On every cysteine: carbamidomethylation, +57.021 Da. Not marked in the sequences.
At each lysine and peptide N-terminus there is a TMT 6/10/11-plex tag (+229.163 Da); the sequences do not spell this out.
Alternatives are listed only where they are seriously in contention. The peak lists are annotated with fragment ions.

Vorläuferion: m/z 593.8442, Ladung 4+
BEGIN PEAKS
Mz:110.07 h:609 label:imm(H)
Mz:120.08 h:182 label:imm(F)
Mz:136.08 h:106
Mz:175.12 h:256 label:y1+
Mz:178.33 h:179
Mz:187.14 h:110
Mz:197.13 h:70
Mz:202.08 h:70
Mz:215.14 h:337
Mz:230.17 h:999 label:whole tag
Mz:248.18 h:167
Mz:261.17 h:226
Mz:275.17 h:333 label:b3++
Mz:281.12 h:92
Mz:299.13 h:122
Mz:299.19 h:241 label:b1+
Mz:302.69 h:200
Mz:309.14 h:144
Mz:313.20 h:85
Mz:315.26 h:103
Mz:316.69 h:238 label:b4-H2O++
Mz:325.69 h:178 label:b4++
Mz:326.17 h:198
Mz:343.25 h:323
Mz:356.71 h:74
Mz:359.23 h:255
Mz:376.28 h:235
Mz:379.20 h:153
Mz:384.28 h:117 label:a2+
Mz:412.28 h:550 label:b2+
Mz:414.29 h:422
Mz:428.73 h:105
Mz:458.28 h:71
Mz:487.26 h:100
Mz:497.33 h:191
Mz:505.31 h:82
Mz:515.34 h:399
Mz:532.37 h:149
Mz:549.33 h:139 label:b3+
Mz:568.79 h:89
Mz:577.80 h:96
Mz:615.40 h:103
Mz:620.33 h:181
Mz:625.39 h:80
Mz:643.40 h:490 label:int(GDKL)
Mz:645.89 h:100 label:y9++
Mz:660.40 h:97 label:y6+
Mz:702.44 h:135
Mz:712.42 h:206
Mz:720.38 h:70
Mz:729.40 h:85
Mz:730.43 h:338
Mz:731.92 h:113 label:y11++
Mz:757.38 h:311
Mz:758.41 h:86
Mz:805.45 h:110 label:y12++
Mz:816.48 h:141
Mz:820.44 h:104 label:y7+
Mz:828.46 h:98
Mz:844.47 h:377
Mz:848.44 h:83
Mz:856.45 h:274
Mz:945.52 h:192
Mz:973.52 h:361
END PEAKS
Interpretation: S[Dehydrated]LHTLFGDKLCTVATLR
Confidence: 90%
Mods: dehydration on S1
Bonds covered: 10 of 16
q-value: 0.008
Protein: Albumin (ALB, P02768)
Protein positions: 89-105
Precursor neutral mass: 2371.348 Da
Order taken from the database: G7-D8, K9-L10, T12-L16

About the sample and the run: Biological source: Homo sapiens. Lower extremity artery tissue from amputations; proteins digested and TMT6-labelled, pooled, analysed by LC-MS/MS on a TripleTOF 5600 with a 95 min gradient, two repeat injections. Experimental condition: material: lower extremity artery. Digestion was done with trypsin. How were the spectra acquired? On TripleTOF 5600, using HCD.